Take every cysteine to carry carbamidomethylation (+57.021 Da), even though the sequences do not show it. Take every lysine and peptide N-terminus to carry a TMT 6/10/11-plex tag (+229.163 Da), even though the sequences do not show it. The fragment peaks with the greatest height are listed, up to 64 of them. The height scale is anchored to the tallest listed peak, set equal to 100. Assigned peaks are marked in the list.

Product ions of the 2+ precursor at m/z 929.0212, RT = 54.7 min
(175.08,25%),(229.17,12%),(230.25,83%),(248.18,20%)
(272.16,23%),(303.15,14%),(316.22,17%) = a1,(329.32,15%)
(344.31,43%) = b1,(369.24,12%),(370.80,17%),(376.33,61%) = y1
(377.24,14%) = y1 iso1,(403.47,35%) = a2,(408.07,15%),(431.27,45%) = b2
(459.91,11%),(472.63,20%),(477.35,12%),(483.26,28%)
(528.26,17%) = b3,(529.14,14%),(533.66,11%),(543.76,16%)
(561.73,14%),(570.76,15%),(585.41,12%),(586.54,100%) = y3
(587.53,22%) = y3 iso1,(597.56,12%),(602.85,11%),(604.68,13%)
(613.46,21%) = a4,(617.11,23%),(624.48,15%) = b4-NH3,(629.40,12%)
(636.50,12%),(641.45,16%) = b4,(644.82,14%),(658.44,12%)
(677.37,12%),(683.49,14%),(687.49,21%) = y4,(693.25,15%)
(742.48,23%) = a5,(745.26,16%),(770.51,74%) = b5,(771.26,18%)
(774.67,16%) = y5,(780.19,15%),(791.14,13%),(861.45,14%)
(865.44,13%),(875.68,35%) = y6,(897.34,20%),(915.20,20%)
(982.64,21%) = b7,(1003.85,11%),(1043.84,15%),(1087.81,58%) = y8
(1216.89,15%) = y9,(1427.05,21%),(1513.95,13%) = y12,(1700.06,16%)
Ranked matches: {"NSPLEPDTSTPLK": "99%"}
Mods: only the fixed ones | Theoretical neutral mass: 1856.0297 Da | Error: -1.0 ppm | Explained intensity: 48% | Bonds covered: 10 of 12 | Source protein: Histone acetyltransferase KAT6A (KAT6A, Q92794) | Residues: 1135-1147 | Neutral mass: 1856.028 Da | Order taken from the database: P6-D7, P11-L12

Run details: The material is from Homo sapiens. Protease: trypsin. Fragmentation was carried out by HCD, with Orbitrap Fusion as the instrument. Fragment m/z values are accurate only to about 0.5.